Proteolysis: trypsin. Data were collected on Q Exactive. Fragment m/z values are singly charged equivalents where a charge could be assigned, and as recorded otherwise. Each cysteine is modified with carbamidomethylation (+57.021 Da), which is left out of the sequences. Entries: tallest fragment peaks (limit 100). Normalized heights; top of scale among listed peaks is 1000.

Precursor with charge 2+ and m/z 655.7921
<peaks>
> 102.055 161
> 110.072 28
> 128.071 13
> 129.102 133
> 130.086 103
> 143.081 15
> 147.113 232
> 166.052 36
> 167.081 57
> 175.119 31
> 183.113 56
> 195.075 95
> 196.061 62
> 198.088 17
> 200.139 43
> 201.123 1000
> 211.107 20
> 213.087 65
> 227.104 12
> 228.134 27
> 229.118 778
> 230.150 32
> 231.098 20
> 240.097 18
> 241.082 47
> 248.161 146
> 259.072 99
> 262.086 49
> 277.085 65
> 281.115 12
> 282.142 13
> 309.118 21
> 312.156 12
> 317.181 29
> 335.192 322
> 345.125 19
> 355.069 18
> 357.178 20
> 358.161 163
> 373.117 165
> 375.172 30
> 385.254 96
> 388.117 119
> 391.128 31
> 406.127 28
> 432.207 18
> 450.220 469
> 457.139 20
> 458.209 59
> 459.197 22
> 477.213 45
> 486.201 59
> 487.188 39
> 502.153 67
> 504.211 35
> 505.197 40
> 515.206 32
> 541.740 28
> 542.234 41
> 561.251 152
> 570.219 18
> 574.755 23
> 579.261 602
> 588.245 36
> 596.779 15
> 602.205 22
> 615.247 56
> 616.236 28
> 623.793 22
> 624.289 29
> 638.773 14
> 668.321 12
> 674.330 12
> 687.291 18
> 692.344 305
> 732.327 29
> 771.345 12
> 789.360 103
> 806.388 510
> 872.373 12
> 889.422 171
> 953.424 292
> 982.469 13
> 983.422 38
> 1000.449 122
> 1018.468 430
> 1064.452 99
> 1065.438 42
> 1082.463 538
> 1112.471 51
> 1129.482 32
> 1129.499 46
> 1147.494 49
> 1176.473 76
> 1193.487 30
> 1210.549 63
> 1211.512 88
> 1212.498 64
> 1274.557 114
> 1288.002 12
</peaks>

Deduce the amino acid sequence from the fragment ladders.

Precursor record: m/z 655.7921 | charge 2+ | neutral mass 1309.570 Da.

From the C-terminus, the y series, with water plus one proton (19.018) as its origin:
y1 147.113: +128.095 = K
y2 248.161: +101.048 = T
y3 335.192: +87.031 = S
y4 450.220: +115.028 = D
y5 579.261: +129.041 = E
y6 692.344: +113.083 = L/I
y7 806.388: +114.044 = N
y8 953.424: +147.036 = M(+15.99)
y9 1082.463: +129.039 = E
y10 1211.512: +129.049 = E
MH+ minus the last y ion: 99.06 = V

With a proton (1.007) as the starting point, the b ladder from the N-terminus reads:
b2 229.118: +228.111 = possibly D + L/I, or E + V, or M + P
b3 358.161: +129.043 = E
b4 505.197: +147.036 = M(+15.99)
b6 732.327: +227.130 = possibly A + R, or L/I + N, or Q + V

Assigned peptide VEEM[Oxidation]NLEDSTK, theoretical mass 1309.571 Da. Note that the steps do not separate L from I.

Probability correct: 0.99
Peak annotations: {"a2": 201.123, "b2": 229.118, "y5": 579.261, "y9": 1082.463, "y7": 806.388, "y4": 450.220, "y9-CH4SO": 1018.468, "y3": 335.192, "y6": 692.344, "y8": 953.424, "y1": 147.113, "y8-CH4SO": 889.422, "int EM[Oxidation]N-H2O": 373.117, "b3": 358.161, "imm(E)": 102.055, "y5-H2O": 561.251, "y2": 248.161, "y1-H2O": 129.102, "int EEM[Oxidation]-H2O": 388.117, "y1-NH3": 130.086, "y7-NH3": 789.360, "y9-H2O": 1064.452, "y10": 1211.512, "int EM[Oxidation]": 277.085, "int M[Oxidation]N": 262.086, "y8 2+": 477.213, "int NL-CO": 200.139, "y9-NH3": 1065.438, "b4": 505.197, "b4-H2O": 487.188, "int EM[Oxidation]NL": 504.211, "y2-H2O": 230.150, "int EM[Oxidation]N": 391.128, "int M[Oxidation]NL": 375.172, "y3-H2O": 317.181, "b6": 732.327, "y9 2+": 541.740, "int EEM[Oxidation]": 406.127, "int NL": 228.134, "prec-CH4SO 2+": 623.793, "int NLE": 357.178, "b2-H2O": 211.107, "y4-H2O": 432.207, "b6-CH4SO": 668.321, "y6-H2O": 674.330}